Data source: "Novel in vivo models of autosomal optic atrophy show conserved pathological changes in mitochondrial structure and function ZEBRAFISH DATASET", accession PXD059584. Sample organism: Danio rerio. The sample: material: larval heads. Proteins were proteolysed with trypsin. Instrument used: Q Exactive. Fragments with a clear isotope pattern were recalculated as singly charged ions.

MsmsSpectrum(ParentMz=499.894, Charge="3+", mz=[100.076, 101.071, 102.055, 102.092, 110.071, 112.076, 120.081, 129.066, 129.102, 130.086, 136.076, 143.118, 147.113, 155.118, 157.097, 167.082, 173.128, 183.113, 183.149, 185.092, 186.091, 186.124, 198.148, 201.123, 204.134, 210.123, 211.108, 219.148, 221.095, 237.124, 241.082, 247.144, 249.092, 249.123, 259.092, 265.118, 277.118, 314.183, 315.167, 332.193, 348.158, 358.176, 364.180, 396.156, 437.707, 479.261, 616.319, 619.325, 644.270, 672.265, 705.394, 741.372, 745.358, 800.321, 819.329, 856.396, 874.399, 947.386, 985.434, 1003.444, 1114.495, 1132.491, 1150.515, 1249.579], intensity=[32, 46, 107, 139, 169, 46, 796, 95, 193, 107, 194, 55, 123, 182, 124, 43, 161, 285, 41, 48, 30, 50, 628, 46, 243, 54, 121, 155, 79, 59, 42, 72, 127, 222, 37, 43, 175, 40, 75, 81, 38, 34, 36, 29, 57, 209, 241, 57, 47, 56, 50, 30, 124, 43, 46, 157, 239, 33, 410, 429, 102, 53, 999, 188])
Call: M(+15.99)TVFEEEHFQGK (near certain, 99%)
Modified residues: oxidation on M1; Molecular formula: C66H96N16O22S; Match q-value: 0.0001; Source protein: Beta-crystallin A2 (cryba2b, Q45FX9); Protein positions: 15-26; Taxon: Danio rerio; Neutral mass: 1496.660 Da; Residues whose order the peaks leave open: M1-T2
Peak assignments:
1150.515	y9
120.081	immonium F
1003.444	y8
985.434	y8-18
183.113	int TV-18
204.134	y2
616.319	y5
874.399	y7
249.123	int FE-28
479.261	y4
129.102	y1-18
1249.579	y10
277.118	int FE
110.071	immonium H
173.128	int TV-28
856.396	y7-18
219.148	int VF-28
249.092	b2
745.358	y6
147.113	y1
102.055	immonium E
130.086	y1-17
332.193	y3
221.095	a2
315.167	y3-17
247.144	int VF
437.707	y7^2
1132.491	y9-18
186.124	y2-18
185.092	b2-64
201.123	int TV
101.071	immonium Q
241.082	int EE-18
314.183	y3-18
348.158	b3
259.092	int EE
364.180	y6-18^2